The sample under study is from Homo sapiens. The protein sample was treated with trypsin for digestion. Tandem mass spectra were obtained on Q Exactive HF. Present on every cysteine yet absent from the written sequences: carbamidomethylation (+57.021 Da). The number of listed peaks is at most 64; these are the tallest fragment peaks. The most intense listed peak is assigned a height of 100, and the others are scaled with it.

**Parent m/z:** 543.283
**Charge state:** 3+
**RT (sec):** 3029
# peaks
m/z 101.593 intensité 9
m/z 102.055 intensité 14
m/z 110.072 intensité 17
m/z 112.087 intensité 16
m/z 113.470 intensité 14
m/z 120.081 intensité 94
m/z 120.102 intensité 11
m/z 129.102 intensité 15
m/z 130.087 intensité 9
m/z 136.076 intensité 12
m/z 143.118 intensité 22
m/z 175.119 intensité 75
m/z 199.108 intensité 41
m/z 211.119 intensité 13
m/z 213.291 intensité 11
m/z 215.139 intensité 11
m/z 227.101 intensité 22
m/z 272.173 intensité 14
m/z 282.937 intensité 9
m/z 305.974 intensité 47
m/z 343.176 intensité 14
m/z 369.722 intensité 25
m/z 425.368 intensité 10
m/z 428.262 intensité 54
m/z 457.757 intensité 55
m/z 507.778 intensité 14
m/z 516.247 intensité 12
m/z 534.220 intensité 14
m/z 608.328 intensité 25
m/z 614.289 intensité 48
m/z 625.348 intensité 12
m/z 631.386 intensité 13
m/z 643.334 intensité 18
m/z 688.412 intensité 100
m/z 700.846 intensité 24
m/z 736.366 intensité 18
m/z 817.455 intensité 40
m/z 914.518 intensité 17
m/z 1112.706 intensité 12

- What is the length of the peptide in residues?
  It contains 13 residues.

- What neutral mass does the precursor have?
  Taking the proton mass 1.00728 off the m/z and then multiplying by 3 gives 1626.827 Da.

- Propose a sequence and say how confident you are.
  * ARDAAEFELFFRR: 99%

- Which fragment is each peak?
  175.119,y1
625.348,y4
369.722,y5++
507.778,y7++
643.334,y10++
700.846,y11++
343.176,b3
614.289,b6
608.328,y4-NH3
211.119,b2-NH3
102.055,immonium E
112.087,immonium R-NH3
120.081,immonium F

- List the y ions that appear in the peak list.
  y1, y4, y5, y7, y10 and y11.

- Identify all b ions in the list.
  b3 and b6.